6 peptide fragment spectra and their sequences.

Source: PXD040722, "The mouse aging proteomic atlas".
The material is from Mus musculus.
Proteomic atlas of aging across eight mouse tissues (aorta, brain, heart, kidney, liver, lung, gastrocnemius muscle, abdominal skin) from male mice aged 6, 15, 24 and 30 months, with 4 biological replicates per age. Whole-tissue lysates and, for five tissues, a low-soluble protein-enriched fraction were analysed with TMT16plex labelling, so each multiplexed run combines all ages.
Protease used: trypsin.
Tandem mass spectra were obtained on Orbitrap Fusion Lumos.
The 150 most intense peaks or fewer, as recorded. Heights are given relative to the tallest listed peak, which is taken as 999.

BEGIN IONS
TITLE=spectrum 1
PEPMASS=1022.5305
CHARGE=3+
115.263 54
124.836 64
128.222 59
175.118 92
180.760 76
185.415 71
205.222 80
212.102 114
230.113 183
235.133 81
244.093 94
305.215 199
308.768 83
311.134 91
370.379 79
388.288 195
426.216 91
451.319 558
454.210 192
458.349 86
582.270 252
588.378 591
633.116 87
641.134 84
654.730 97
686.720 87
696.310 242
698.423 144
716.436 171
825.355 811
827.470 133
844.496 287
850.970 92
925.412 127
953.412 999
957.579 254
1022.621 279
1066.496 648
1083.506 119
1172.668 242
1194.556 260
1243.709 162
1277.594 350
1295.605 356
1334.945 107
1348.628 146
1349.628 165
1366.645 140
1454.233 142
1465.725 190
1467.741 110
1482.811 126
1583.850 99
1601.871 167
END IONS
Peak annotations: y1 +K[+304.2071] (451.319); y2 +H (588.378); y3 +Q (716.436); y4 +Q (844.496); y5 +I (957.579); y7 +SQ (1172.668); y8 +A (1243.709); b1 +[+304.2071]-C[+45.9877] (454.210); b2 +Q (582.270); b3 +N (696.310); b4 +E (825.355); b5 +Q (953.412); b6 +L (1066.496); b7 +Q (1194.556); b8 +T (1295.605); b9 +A (1366.645); y3-H2O (698.423); y4-NH3 (827.470); y11-NH3 (1583.850); b8-H2O (1277.594); b9-H2O (1348.628); a1 (426.216); a5 (925.412); int QT-H2O (212.102); int QT (230.113); int NE (244.093); tag ion (305.215); b9-H2O iso1 (1349.628)
ID: [+304.2071]-C[+45.9877]QNEQLQTAVTQQASQIQQHK[+304.2071], probability 90%

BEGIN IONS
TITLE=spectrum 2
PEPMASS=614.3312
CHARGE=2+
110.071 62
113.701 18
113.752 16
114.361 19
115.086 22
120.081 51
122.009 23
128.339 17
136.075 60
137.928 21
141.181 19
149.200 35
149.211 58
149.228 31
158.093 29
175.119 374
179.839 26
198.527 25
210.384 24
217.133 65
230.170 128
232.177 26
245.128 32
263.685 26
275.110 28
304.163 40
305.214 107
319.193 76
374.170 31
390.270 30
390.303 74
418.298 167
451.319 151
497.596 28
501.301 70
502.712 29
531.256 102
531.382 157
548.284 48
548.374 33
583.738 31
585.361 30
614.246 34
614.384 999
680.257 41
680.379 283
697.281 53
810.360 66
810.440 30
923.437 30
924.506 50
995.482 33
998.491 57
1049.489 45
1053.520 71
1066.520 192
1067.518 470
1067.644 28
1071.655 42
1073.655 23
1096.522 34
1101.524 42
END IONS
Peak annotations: y1 +R (175.119); y2 +E (304.163); y4 +PF (548.284); y5 +C[+45.9877] (697.281); y6 +L (810.360); b1 +[+304.2071]-L (418.298); b2 +L (531.382); b3 +C[+45.9877] (680.379); b5 +PF (924.506); y1-NH3 (158.093); y4-NH3 (531.256); y5-NH3 (680.257); a1 (390.303); int PFE (374.170); immonium F (120.081); tag ion (305.214)
ID: [+304.2071]-LLC[+45.9877]PFER, probability 90%

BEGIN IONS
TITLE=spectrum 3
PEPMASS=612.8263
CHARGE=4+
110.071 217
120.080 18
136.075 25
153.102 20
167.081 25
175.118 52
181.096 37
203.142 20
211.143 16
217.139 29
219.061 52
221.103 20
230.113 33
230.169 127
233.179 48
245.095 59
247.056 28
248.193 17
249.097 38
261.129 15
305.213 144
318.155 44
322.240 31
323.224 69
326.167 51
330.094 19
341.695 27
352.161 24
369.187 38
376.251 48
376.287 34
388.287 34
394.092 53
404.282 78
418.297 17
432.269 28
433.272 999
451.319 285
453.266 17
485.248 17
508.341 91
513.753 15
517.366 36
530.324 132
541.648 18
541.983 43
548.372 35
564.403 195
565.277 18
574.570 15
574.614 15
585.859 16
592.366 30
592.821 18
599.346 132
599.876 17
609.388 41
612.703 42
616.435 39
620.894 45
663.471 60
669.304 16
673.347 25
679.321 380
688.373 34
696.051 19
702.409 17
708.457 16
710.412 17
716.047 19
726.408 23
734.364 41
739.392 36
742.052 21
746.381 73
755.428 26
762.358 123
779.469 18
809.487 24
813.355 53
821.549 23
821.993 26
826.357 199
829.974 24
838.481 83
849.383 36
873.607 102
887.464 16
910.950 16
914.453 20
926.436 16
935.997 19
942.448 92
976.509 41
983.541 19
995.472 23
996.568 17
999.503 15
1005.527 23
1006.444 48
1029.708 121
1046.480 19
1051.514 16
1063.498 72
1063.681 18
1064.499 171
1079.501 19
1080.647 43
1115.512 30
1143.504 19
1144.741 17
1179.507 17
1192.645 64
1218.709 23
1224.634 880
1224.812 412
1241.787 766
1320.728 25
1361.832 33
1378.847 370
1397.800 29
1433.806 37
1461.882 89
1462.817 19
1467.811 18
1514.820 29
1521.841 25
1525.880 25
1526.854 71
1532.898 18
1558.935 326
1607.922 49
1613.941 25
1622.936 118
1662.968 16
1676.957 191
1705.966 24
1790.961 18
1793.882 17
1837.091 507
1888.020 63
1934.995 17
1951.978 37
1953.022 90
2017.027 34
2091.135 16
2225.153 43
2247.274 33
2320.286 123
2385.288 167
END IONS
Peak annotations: y1 +K[+304.2071] (451.319); y2 +I (564.403); y3 +V (663.471); y5 +PL (873.607); y6 +R (1029.708); y7 +D (1144.741); y8 +P (1241.787); y9 +H (1378.847); y10 +M[+15.9949] (1525.880); y11 +P (1622.936); y11(3+) (541.648); b1 +[+304.2071]-Q (433.272); b2 +P (530.324); b3 +C[+45.9877] (679.321); b4 +M[+15.9949] (826.357); y9-NH3 (1361.832); y10-CH4SO (1461.882); y11-CH4SO (1558.935); y12-CH4SO (1705.966); b4-CH4SO (762.358); b6-CH4SO (1006.444); b7-CH4SO (1143.504); int PDR (369.187); int PC[+45.9877]M[+15.9949] (394.092); immonium H (110.071); tag ion (305.213)
ID: [+304.2071]-QPC[+45.9877]M[+15.9949]PM[+15.9949]HPDRPLVIK[+304.2071], probability 90%

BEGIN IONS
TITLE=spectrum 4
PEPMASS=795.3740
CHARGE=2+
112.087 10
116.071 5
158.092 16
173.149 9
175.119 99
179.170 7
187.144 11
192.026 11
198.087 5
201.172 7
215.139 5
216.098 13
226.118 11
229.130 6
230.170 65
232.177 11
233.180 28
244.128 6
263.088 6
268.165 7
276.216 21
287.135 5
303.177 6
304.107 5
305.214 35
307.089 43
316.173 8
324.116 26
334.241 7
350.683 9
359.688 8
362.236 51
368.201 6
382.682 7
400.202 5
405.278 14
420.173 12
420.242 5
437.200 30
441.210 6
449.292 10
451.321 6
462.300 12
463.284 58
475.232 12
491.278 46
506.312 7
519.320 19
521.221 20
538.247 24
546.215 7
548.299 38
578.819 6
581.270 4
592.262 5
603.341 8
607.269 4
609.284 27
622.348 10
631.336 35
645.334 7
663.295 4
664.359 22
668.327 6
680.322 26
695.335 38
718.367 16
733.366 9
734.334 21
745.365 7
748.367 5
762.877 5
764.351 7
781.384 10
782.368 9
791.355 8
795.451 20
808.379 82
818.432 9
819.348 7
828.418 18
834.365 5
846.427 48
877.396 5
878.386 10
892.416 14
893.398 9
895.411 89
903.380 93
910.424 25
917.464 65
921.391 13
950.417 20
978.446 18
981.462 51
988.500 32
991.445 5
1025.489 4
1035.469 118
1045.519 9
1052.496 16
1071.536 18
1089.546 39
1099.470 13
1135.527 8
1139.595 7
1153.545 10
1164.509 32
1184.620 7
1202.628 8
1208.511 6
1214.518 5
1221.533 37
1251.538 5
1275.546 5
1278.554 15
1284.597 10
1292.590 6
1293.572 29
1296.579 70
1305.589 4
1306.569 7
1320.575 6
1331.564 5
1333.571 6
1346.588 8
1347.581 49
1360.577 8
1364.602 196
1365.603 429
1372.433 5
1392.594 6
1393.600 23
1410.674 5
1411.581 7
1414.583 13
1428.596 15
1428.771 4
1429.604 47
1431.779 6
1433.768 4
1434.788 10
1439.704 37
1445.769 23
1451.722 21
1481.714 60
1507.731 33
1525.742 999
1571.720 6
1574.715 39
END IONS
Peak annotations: y1 +R (175.119); y2 +C[+45.9877] (324.116); y3 +I (437.200); y4 +T (538.247); y5 +A (609.284); y6 +A (680.322); y7 +Q (808.379); y8 +S (895.411); y10 +GM[+15.9949] (1099.470); b1 +[+304.2071]-G (362.236); b2 +E (491.278); b3 +G (548.299); b4 +M[+15.9949] (695.335); b5 +S (782.368); b6 +Q (910.424); b7 +A (981.462); b8 +A (1052.496); b9 +T (1153.545); y1-NH3 (158.092); y2-NH3 (307.089); y3-NH3 (420.173); y4-NH3 (521.221); y5-NH3 (592.262); y6-NH3 (663.295); y7-NH3 (791.355); y8-H2O (877.396); y8-NH3 (878.386); y9-CH4SO (978.446); y11-CH4SO (1164.509); b4-CH4SO (631.336); b5-CH4SO (718.367); b5-H2O (764.351); b6-CH4SO (846.427); b6-H2O (892.416); b6-NH3 (893.398); b7-CH4SO (917.464); b8-CH4SO (988.500); b8-NH3 (1035.469); b9-CH4SO (1089.546); b9-H2O (1135.527); b10-CH4SO (1202.628); a1 (334.241); a2 (463.284); int AAT-H2O (226.118); int AAT (244.128); int SQA (287.135); immonium R-NH3 (112.087); tag ion (305.214)
ID: [+304.2071]-GEGM[+15.9949]SQAATIC[+45.9877]R, probability 90%

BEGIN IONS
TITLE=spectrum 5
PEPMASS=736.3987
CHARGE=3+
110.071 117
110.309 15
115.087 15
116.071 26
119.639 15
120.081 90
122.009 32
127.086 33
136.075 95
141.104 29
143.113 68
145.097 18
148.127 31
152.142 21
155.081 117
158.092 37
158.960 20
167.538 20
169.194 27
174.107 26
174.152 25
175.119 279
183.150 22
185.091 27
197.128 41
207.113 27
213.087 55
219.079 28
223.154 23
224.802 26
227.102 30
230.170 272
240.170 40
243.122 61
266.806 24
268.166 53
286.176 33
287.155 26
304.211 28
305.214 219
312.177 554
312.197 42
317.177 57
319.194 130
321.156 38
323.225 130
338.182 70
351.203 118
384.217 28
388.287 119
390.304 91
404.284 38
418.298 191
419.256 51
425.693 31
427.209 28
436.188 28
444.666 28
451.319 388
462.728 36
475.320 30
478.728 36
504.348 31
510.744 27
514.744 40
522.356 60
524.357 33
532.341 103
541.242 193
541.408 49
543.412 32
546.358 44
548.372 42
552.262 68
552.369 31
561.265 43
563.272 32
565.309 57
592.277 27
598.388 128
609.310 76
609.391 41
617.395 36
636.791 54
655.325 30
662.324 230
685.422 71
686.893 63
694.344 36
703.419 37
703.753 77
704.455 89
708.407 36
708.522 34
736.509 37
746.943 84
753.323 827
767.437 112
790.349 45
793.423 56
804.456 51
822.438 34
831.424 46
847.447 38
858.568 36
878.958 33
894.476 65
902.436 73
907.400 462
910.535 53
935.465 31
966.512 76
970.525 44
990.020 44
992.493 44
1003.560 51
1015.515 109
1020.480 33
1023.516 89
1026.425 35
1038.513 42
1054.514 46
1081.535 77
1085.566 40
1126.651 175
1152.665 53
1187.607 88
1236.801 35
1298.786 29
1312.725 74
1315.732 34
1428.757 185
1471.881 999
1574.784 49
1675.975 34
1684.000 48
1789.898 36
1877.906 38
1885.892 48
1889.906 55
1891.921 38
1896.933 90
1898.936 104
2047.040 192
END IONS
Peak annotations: y1 +R (175.119); y2 +Y (338.182); y4 +NL (565.309); y5 +E (694.344); y6 +K[+304.2071] (1126.651); y8 +AD (1312.725); y10 +C[+45.9877]L (1574.784); y11(2+) +S (831.424); y12 +Q (1789.898); b1 +[+304.2071]-L (418.298); b2 +Q (546.358); b6 (966.512); b7 +D (1081.535); b10(2+) +K[+304.2071]EN (878.958); y1-NH3 (158.092); y2-NH3 (321.156); a1 (390.304); immonium Y (136.075); tag ion (305.214)
ID: [+304.2071]-LQSC[+45.9877]LADK[+304.2071]ENLYR, probability 90%

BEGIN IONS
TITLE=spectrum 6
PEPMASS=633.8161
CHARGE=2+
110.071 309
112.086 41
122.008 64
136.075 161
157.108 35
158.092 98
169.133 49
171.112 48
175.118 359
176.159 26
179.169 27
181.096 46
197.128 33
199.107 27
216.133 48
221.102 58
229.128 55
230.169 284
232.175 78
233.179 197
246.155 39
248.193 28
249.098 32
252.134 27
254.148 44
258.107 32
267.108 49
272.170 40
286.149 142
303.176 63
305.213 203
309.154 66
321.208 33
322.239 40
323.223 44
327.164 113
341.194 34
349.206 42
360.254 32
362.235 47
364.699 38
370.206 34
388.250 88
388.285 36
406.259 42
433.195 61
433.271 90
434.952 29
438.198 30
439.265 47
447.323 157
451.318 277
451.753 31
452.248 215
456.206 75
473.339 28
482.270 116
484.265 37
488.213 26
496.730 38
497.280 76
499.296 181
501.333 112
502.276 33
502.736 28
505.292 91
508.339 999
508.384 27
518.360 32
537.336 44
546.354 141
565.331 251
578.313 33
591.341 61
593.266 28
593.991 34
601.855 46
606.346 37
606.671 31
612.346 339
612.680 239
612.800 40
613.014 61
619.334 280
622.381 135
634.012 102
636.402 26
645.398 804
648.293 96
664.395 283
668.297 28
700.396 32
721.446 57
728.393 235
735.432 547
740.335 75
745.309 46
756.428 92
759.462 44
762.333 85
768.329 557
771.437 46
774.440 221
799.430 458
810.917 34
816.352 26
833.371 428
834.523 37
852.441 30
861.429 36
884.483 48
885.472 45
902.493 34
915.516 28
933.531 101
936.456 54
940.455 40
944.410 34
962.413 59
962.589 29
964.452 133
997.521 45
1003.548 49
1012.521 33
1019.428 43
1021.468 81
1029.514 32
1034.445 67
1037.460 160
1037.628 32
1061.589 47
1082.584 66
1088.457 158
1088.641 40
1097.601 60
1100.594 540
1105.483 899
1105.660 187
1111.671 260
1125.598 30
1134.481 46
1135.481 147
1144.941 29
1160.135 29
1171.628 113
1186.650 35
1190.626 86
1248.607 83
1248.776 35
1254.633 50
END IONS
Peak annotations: y1 +R (175.118); y2 +A (246.155); y3 +G (303.176); y5 +PV (499.296); y6 +C[+45.9877] (648.293); y7 +N (762.333); y8 +A (833.371); b2 +[+304.2071]-EA (505.292); b3 +N (619.334); b4 +C[+45.9877] (768.329); b6 +PV (964.452); b7 +G (1021.468); y1-H2O (157.108); y1-NH3 (158.092); y2-NH3 (229.128); y3-NH3 (286.149); y5-NH3 (482.270); y7-NH3 (745.309); y8-NH3 (816.352); a1 (406.259); a3 (591.341); a4 (740.335); a6 (936.456); immonium R-NH3 (112.086); tag ion (305.213)
ID: [+304.2071]-EANC[+45.9877]PVGAR, probability 90%